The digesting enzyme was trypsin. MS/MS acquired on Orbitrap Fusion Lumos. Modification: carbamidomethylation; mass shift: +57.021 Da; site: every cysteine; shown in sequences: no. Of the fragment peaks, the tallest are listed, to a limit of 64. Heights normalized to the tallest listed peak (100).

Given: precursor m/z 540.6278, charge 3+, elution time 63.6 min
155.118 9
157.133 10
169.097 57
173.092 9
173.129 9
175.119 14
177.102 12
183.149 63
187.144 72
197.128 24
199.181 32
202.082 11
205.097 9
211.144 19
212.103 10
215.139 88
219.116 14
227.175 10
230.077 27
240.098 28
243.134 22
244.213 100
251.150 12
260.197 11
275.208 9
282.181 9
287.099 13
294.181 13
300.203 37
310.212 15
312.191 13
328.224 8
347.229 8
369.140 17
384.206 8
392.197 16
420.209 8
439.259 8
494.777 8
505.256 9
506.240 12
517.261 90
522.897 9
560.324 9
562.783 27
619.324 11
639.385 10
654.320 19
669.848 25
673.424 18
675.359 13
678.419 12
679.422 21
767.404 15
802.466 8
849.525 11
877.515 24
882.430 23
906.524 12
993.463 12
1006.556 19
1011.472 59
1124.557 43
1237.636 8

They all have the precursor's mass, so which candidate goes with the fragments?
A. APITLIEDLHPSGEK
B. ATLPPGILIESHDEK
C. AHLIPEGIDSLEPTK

The answer is A. For the b and y ions, the match counts are 15 for A, 3 for B and 1 for C.

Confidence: secure
Identified fragments: b2 = 169.097, b3 = 282.181, internal-PIT-H2O = 294.181, internal-ITL-H2O = 310.212, internal-PIT = 312.191, internal-ITL = 328.224, y7++ = 384.206, y4 = 420.209, y9++ = 506.240, y5 = 517.261, y10++ = 562.783, y11++ = 619.324, y6 = 654.320, y12++ = 669.848, y7 = 767.404, y8 = 882.430, y9-H2O = 993.463, y9 = 1011.472, y10 = 1124.557, y11 = 1237.636